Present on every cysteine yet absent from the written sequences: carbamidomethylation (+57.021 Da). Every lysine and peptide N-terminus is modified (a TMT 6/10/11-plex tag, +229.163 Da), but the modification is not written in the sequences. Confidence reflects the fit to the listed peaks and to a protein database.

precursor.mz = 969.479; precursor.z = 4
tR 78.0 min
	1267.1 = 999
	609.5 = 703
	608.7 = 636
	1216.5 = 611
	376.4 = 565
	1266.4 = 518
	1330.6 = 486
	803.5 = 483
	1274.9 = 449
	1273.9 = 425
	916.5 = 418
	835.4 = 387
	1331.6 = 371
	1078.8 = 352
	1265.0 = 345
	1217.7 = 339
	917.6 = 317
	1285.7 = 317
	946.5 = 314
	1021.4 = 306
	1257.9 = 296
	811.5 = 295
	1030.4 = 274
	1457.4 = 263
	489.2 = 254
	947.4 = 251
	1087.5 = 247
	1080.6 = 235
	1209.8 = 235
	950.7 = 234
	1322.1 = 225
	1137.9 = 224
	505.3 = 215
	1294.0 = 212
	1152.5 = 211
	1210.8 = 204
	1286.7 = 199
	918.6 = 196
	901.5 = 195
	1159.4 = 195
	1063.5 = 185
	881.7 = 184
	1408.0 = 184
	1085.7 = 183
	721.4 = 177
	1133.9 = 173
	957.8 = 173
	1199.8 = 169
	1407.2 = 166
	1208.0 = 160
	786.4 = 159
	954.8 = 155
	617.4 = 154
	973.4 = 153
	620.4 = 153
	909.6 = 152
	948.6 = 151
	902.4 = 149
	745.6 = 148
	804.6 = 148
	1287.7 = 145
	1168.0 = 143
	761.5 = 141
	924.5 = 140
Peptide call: QMGQEIGNELDEQNEIIDDLANLVENTDEK (confidence 99%)
PTMs: only the fixed ones | Formula: C156[13C]8H266N40[15N]2O63S | Monoisotopic mass: 3873.8832 Da | Intensity explained: 32% | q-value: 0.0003 | Protein: Syntaxin-8 (STX8, Q9UNK0) | Species: Homo sapiens | Measured neutral mass: 3873.887 Da | Stretches of unproven order: Q1-M2, G3-E5, N8-E9, D11-N14, E15-I16, I17-L20, A21-L23, V24-E25
Ions assigned:
b9 or y19^2+	1216.5
y1	376.4
y21^2+	1330.6
b5	803.5
y20^2+	1273.9
b6	916.5
y5	835.4
b20^2+	1257.9
y16^2+	1030.4
b2	489.2
b8 or y17^2+	1087.5
y2	505.3
y7	1063.5
y4	721.4
b7	973.4
y3	620.4
y14^2+	909.6
b5 isotope	804.6

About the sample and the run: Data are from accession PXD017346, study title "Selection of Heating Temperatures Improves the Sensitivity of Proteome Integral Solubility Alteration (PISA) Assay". Sample origin: Homo sapiens. Lysates reduced (TCEP), alkylated (iodoacetamide), SP3 on-bead Lys-C/trypsin digestion, TMT labelling, pooling, high-pH reversed-phase fractionation into 24 fractions; LC-MS/MS with FAIMS on Orbitrap Fusion. Conditions of this sample: material: cell line lysate. Proteolysis: trypsin. These are CID spectra acquired on Orbitrap Fusion. The fragment scans are low resolution (about ±0.5 m/z).